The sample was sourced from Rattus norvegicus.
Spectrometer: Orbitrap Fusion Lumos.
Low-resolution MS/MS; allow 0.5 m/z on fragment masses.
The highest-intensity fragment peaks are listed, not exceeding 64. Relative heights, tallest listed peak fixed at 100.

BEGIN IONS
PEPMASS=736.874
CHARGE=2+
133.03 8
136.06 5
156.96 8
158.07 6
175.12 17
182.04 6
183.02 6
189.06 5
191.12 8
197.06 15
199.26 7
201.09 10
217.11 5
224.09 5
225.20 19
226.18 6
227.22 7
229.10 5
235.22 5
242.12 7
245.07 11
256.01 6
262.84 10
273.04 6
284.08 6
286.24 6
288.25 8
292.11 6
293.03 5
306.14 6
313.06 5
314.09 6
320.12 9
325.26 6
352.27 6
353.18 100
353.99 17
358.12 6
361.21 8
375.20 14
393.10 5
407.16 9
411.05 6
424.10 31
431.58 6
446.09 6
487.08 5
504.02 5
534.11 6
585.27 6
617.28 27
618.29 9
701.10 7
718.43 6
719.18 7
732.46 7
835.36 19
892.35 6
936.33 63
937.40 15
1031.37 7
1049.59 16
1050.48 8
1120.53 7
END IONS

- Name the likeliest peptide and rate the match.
  [Gln->pyro-Glu]-QLQALTCDLESLR - confident, 99%

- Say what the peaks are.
  353.18 b3
936.33 y8
424.10 b4
617.28 y5
225.20 b2
835.36 y7
353.99 b3 M+1
175.12 y1
1049.59 y9
937.40 y8 M+1
197.06 a2
375.20 y3
407.16 b4-NH3
618.29 y5 M+1
288.25 y2
1050.48 y9 M+1
732.46 y6
1120.53 y10
325.26 a3

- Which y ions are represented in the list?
  y1, y2, y3, y5, y6, y7, y8, y9 and y10.

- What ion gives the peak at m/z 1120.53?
  The annotation at m/z 1120.53 is y10, which stands for the last 10 residues (ALTCDLESLR), charge 1+.

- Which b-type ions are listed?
  b2, b3 and b4.

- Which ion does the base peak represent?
  The signal at m/z 353.18 is annotated b3: the first 3 residues (QLQ), charge 1+.